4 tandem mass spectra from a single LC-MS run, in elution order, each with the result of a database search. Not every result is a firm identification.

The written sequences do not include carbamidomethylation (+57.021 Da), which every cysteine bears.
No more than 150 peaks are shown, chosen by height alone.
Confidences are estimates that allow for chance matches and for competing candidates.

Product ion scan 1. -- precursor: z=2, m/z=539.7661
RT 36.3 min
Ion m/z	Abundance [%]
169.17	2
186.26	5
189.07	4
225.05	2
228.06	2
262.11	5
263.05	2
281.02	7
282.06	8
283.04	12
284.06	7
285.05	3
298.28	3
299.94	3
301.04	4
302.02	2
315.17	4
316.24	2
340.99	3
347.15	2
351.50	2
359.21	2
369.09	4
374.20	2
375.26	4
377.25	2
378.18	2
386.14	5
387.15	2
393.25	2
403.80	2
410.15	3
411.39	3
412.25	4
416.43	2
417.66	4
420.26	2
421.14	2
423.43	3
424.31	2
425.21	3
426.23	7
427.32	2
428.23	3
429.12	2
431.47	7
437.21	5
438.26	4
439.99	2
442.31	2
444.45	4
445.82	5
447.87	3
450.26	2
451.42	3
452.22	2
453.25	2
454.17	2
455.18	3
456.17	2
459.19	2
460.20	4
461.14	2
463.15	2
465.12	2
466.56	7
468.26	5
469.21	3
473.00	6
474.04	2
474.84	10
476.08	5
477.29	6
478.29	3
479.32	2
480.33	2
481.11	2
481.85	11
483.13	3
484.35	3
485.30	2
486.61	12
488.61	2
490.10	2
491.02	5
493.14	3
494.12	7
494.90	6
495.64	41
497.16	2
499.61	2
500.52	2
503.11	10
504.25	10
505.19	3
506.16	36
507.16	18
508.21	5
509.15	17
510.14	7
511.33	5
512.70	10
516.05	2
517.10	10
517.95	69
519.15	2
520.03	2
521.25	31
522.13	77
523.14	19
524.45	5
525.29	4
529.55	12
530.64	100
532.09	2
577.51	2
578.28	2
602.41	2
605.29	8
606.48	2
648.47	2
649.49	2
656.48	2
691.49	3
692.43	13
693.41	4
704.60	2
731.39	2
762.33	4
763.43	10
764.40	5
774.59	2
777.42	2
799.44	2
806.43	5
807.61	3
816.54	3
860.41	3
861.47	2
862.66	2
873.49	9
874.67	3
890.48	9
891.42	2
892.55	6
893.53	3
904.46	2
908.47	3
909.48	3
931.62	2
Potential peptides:
* ANEASTELSR with an M+1 precursor - almost certain, 99%
Mods: none | Elemental formula: C42H72N14O19 | Protein's organism: Myxococcus xanthus | Residues whose order the peaks leave open: A1-E3, T6-E7, S9-R10
Fragment assignments: 530.64 p-H2O 2+, 692.43 y6, 763.43 y7, 605.29 y5, 386.14 b4, 262.11 y2, 764.40 y7 13C, 693.41 y6 13C, 369.09 b4-NH3, 375.26 y3, 315.17 b3, 455.18 b5-H2O, 606.48 y5 13C

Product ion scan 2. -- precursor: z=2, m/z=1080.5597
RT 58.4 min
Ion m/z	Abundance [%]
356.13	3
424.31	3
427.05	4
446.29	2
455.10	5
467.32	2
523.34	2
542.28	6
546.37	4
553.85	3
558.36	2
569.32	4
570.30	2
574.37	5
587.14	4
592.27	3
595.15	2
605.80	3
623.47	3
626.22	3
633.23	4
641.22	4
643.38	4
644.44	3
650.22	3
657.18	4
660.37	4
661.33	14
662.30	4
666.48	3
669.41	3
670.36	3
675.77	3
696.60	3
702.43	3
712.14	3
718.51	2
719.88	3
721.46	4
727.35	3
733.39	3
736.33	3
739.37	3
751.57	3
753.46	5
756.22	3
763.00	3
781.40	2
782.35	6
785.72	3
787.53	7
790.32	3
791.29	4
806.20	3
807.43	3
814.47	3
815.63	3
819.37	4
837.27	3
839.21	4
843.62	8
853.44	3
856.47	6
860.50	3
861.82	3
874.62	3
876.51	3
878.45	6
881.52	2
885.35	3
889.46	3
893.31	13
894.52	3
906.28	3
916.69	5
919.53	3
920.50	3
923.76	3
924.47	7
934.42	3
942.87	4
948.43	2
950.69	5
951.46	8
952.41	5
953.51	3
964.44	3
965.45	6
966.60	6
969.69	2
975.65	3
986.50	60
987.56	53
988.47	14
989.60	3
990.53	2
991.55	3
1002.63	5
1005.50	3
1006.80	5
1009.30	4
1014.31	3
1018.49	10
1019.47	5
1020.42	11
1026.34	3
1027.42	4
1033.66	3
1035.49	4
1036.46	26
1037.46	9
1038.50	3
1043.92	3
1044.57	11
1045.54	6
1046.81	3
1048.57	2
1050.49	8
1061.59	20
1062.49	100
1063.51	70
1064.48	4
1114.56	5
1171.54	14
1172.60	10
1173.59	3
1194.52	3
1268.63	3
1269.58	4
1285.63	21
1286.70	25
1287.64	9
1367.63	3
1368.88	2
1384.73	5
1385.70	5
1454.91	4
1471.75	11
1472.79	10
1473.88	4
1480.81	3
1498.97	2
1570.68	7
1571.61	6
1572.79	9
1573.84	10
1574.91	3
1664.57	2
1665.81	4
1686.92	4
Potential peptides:
* EEDVITSVNGKPVESAGGLTR with an M+2 precursor - about even, 60%
* EEDVITSVN(+0.98)GKPVESAGGLTR with an M+1 precursor - about even, 40%
Protein's organism: Myxococcus xanthus
Fragment assignments (first sequence): 986.50 y10, 1285.63 y13, 1171.54 y12, 661.33 y7, 893.31 y18 2+, 1471.75 y15, 1044.57 b10, 1573.84 y16 13C, 1472.79 y15 13C, 1572.79 y16, 1045.54 b10 13C, 574.37 y6, 1385.70 y14 13C, 455.10 b4-H2O, 1384.73 y14, 1114.56 y11, 662.30 y7 13C, 1269.58 b12, 1027.42 b10-NH3, 356.13 b3-H2O, 1268.63 y13-NH3, 790.32 y8, 889.46 y9, 756.22 b7-H2O, 446.29 y4

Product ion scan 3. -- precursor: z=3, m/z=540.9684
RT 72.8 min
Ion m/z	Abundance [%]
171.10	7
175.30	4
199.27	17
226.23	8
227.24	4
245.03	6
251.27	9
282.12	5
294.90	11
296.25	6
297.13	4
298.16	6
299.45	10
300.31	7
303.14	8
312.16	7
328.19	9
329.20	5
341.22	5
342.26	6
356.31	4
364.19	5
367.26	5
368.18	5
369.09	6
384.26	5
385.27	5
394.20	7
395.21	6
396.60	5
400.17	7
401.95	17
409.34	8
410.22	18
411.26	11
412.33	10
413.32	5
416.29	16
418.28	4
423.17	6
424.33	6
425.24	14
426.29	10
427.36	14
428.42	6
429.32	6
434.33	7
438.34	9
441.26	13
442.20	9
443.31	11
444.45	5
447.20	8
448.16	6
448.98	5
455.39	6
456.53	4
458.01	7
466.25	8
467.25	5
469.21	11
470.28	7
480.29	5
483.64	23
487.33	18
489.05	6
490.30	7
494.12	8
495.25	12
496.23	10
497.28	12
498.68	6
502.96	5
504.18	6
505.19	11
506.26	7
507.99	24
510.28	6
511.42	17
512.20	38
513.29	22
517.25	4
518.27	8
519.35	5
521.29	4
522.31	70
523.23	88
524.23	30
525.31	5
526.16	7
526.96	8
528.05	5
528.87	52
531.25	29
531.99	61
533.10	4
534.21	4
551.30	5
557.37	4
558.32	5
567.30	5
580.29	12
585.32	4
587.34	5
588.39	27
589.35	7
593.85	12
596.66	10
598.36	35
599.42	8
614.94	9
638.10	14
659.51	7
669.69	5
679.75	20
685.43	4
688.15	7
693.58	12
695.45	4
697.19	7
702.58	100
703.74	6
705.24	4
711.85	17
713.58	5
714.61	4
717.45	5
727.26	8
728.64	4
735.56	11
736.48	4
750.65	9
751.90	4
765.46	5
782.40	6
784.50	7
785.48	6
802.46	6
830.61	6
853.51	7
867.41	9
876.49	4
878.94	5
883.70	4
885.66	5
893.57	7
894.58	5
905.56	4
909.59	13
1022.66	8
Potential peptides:
* VVETQGLGTFTALQR with an M+1 precursor - almost certain, 99%
Mods: none | Elemental formula: C71H118N20O23 | Protein's organism: Myxococcus xanthus | Residues whose order the peaks leave open: G6-L7, Q14-R15
Fragment assignments: 702.58 y13-H2O 2+, 531.99 y10 2+, 588.39 y5, 507.99 b10-H2O 2+, 487.33 y4, 711.85 y13 2+, 199.27 b2, 416.29 y3, 443.31 b9 2+, 735.56 y6, 294.90 y5 2+, 596.66 y11 2+, 328.19 b3, 447.20 y8 2+, 303.14 y2, 893.57 y8, 589.35 y5 13C, 784.50 b8, 894.58 y8 13C, 736.48 y6 13C, 557.37 b5

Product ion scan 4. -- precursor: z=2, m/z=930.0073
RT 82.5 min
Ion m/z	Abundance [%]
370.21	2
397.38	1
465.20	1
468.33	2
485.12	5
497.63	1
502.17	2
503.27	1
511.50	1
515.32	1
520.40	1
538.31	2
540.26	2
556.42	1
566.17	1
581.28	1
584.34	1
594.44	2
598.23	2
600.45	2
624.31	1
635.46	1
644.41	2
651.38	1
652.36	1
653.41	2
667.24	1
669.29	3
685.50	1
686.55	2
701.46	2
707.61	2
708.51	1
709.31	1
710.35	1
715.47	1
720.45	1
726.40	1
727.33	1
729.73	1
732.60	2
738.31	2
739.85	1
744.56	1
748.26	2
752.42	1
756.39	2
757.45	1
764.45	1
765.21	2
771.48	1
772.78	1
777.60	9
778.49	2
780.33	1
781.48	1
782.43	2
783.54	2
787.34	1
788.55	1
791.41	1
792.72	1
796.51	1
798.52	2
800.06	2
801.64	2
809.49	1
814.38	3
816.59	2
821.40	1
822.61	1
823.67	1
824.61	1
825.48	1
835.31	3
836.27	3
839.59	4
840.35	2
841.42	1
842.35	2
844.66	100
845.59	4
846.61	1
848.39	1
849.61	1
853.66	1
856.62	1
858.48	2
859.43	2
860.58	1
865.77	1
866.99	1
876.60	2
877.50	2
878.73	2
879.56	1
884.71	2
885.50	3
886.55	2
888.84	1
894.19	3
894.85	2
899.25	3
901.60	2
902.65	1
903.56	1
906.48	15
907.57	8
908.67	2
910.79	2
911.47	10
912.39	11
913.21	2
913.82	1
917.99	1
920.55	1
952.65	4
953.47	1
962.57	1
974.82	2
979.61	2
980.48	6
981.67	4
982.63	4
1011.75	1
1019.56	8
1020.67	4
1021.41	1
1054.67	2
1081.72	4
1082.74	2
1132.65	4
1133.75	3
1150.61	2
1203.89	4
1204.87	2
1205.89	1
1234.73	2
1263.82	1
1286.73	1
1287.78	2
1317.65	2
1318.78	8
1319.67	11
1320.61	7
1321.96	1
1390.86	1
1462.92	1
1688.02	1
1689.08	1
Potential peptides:
* AVPSGQDALIEPVLASYK with an M+1 precursor - almost certain, 99%
Mods: none | Elemental formula: C84H136N20O27 | Protein's organism: Myxococcus xanthus | Residues whose order the peaks leave open: P3-Q6, P12-K18
Fragment assignments: 844.66 y16 2+, 906.48 y8, 777.60 y7, 1019.56 y9, 1318.78 y12, 907.57 y8 13C, 1132.65 y10, 1081.72 b11, 839.59 b9, 952.65 b10, 1203.89 y11, 1020.67 y9 13C, 1133.75 y10 13C, 894.19 y17 2+, 1082.74 b11 13C, 778.49 y7 13C, 1204.87 y11 13C, 953.47 b10 13C

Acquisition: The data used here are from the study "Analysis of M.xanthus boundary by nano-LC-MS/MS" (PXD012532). Sample origin: Myxococcus xanthus DK 1622. Colony cells at interaction zone scraped from CTT agar, sonicated in PBS, reduced/alkylated, filter desalted, trypsin in-solution digest, ZipTip C18; nano-LC C18 (Reprosil) 120 min gradient, LTQ Orbitrap Velos Pro, DDA top10 CID. Sample conditions: strain: DK1622; material: colony cells from interaction zone; medium: CTT agar (1.5%); pairing: wild type with wild type (non-boundary); genotype: wild type. Cleaved with trypsin. Instrument: LTQ Orbitrap Velos (fragmentation by CID). Fragment tolerance: 0.5 m/z.